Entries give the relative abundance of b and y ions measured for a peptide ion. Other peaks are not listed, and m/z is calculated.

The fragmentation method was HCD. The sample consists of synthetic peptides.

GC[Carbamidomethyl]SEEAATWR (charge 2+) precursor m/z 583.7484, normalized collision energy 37
• 175.1190 — 26 = y1
• 218.0594 — 30 = b2
• 305.0914 — 4 = b3
• 361.1983 — 16 = y2
• 462.2459 — 23 = y3
• 533.2831 — 37 = y4
• 604.3202 — 68 = y5
• 733.3628 — 58 = y6
• 862.4053 — 34 = y7
• 949.4374 — 100 = y8

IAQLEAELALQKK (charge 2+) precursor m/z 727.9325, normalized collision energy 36
• 147.1128 — 15 = y1
• 185.1284 — 48 = b2
• 275.2078 — 34 = y2
• 313.1870 — 100 = b3
• 403.2664 — 29 = y3
• 426.2711 — 13 = b4
• 515.3006 — 3 = y9++
• 516.3504 — 41 = y4
• 555.3137 — 3 = b5
• 571.8426 — 3 = y10++
• 587.3875 — 43 = y5
• 626.3508 — 6 = b6
• 635.8719 — 2 = y11++
• 671.3904 — 6 = y12++
• 700.4716 — 40 = y6
• 755.3934 — 12 = b7
• 829.5142 — 30 = y7
• 868.4775 — 6 = b8
• 900.5513 — 69 = y8
• 1029.5939 — 75 = y9
• 1142.6780 — 57 = y10
• 1270.7366 — 7 = y11
• 1341.7737 — 7 = y12

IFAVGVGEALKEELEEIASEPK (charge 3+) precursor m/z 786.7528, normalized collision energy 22
• 244.1656 — 25 = y2
• 261.1598 — 54 = b2
• 332.1969 — 40 = b3
• 373.2082 — 12 = y3
• 431.2653 — 21 = b4
• 451.7269 — 2 = y8++
• 460.2402 — 19 = y4
• 488.2867 — 7 = b5
• 508.2690 — 4 = y9++
• 531.2773 — 22 = y5
• 587.3552 — 15 = b6
• 607.8426 — 3 = b12++
• 644.3614 — 14 = y6
• 672.3639 — 16 = b13++
• 701.3590 — 6 = y12++
• 728.9059 — 11 = b14++
• 757.9011 — 4 = y13++
• 773.4192 — 16 = b8
• 793.4272 — 16 = b15++
• 844.4564 — 4 = b9
• 857.9485 — 26 = b16++
• 886.4517 — 42 = y16++
• 902.4465 — 17 = y8
• 914.4905 — 11 = b17++
• 935.9858 — 13 = y17++
• 950.0091 — 13 = b18++
• 957.5404 — 4 = b10
• 964.4966 — 82 = y18++
• 993.5251 — 7 = b19++
• 1014.0308 — 31 = y19++
• 1015.5306 — 13 = y9
• 1049.5493 — 100 = y20++
• 1058.0464 — 4 = b20++
• 1123.0835 — 13 = y21++
• 1144.5732 — 1 = y10
• 1273.6158 — 1 = y11
• 1343.7206 — 3 = b13
• 1456.8046 — 1 = b14

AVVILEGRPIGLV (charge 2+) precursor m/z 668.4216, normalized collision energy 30
• 118.0863 — 6 = y1
• 171.1128 — 57 = b2
• 231.1703 — 4 = y2
• 270.1812 — 90 = b3
• 383.2653 — 34 = b4
• 419.7609 — 2 = b8++
• 477.2926 — 4 = y9++
• 496.3493 — 7 = b5
• 498.3286 — 13 = y5
• 533.8346 — 2 = y10++
• 625.3920 — 4 = b6
• 654.4297 — 5 = y6
• 711.4512 — 59 = y7
• 838.5145 — 20 = b8
• 840.4938 — 82 = y8
• 935.5673 — 4 = b9
• 953.5778 — 100 = y9
• 1048.6514 — 11 = b10
• 1066.6619 — 48 = y10
• 1105.6729 — 15 = b11
• 1165.7303 — 17 = y11
• 1218.7568 — 3 = b12

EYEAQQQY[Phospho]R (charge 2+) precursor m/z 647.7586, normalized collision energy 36
• 175.1190 — 27 = y1
• 293.1132 — 31 = b2
• 418.1486 — 41 = y2
• 422.1558 — 13 = b3
• 546.2072 — 55 = y3
• 674.2657 — 13 = y4
• 802.3243 — 7 = y5
• 873.3615 — 100 = y6
• 1002.4041 — 31 = y7

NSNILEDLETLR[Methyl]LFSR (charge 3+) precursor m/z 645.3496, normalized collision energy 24
• 202.0822 — 20 = b2
• 316.1252 — 10 = b3
• 429.2092 — 11 = b4
• 518.3009 — 2 = y8++
• 542.2933 — 1 = b5
• 574.8430 — 3 = y9++
• 632.3564 — 12 = y10++
• 696.8777 — 41 = y11++
• 753.4197 — 100 = y12++
• 809.9618 — 29 = y13++
• 866.9832 — 39 = y14++
• 910.4993 — 7 = y15++